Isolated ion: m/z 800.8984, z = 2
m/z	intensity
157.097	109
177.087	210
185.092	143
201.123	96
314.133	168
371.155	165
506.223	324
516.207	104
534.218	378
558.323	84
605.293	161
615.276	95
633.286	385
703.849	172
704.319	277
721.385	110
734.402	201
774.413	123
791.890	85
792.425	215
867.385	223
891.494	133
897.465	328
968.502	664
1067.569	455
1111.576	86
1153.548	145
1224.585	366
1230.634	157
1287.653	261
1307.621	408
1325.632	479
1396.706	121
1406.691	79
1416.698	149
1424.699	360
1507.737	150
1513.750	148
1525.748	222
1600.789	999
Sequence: SPEGYVAYSKAATVTG
Probability correct: 99%
PTMs: none; Molecular formula: C71H109N17O25; Matched intensity: 92%; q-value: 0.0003; Measured neutral mass: 1599.782 Da; Order not shown by the fragments: S9-A11
Fragment matches: 157.097 a2, 177.087 y2, 185.092 b2, 201.123 int. TV, 314.133 b3, 371.155 b4, 506.223 a5, 516.207 b5-H2O, 534.218 b5, 605.293 a6, 615.276 b6-H2O, 633.286 b6, 703.849 b14-H2O^2, 704.319 b7, 734.402 y8, 791.890 precursor-H2O^2, 867.385 b8, 897.465 y9, 968.502 y10, 1067.569 y11, 1153.548 b11, 1224.585 b12, 1230.634 y12, 1287.653 y13, 1307.621 b13-H2O, 1325.632 b13, 1396.706 a14, 1406.691 b14-H2O, 1416.698 y14, 1424.699 b14, 1507.737 b15-H2O, 1513.750 y15, 1525.748 b15, 1600.789 precursor

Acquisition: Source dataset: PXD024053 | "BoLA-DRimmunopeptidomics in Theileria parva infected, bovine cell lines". Sample source (organism): Bos taurus. Protease treatment was omitted before the peptides were measured.